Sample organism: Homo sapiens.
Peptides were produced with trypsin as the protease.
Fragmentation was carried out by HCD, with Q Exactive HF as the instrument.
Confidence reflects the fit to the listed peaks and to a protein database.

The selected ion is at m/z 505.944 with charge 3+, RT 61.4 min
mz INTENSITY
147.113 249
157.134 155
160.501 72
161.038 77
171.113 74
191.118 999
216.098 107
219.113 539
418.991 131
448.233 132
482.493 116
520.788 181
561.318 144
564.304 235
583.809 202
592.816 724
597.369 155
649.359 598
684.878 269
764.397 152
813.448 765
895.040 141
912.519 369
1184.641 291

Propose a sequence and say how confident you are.
FAIGSQVSEHSIIK
Est. probability: 0.99
Other contenders: none

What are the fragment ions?
147.113 y1
597.369 y5
813.448 y7
912.519 y8
520.788 y9^2
564.304 y10^2
592.816 y11^2
649.359 y12^2
684.878 y13^2
219.113 b2
583.809 y11-H2O^2
191.118 a2
171.113 int. IG
216.098 int. SQ

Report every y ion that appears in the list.
y1, y5, y7, y8, y9, y10, y11, y12 and y13.